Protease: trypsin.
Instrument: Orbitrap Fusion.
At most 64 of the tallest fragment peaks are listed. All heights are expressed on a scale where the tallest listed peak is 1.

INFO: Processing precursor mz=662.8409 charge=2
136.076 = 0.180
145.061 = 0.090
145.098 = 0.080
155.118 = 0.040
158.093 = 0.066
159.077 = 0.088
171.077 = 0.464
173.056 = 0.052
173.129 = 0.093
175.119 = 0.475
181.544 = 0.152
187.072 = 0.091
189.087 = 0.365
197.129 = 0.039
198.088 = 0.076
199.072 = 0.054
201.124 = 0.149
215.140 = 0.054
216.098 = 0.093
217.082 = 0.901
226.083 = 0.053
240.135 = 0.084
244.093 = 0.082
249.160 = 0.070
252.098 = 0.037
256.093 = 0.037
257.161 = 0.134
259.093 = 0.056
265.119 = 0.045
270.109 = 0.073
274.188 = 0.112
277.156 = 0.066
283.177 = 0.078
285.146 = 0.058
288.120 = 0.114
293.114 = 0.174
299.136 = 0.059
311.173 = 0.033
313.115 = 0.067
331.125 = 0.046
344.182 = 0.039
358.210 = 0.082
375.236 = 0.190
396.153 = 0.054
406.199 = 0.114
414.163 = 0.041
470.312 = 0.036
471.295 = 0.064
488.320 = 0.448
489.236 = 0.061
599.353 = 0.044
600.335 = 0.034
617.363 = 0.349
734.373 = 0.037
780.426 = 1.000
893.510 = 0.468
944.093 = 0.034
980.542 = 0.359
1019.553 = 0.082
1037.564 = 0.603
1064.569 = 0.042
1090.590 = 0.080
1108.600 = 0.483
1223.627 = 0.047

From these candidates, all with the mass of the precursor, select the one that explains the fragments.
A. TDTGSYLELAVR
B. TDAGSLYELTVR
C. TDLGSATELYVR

The answer is TDAGSLYELTVR, option B. Series b and y, matched ions: 5 for A, 13 for B and 6 for C.

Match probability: 99%
Assignments: immonium Y 136.08; GS internal 145.06; y1-NH3 158.09; DA-CO internal 159.08; SL-CO internal 173.13; y1 175.12; DA internal 187.07; a2 189.09; LT-H2O internal 197.13; AGS-H2O internal 198.09; b2-H2O 199.07; SL internal 201.12; LT internal 215.14; AGS internal 216.10; b2 217.08; DAG internal 244.09; LY-CO internal 249.16; y2-NH3 257.16; YE-CO internal 265.12; b3-H2O 270.11; y2 274.19; LY internal 277.16; b3 288.12; YE internal 293.11; DAGS internal 331.13; ELT internal 344.18; y3-NH3 358.21; y3 375.24; LYE internal 406.20; b5-H2O 414.16; y4-H2O 470.31; y4-NH3 471.30; y4 488.32; y5-H2O 599.35; y5-NH3 600.34; y5 617.36; y6 780.43; y7 893.51; y8 980.54; y9-H2O 1019.55; y9 1037.56; y10-H2O 1090.59; y10 1108.60; y11 1223.63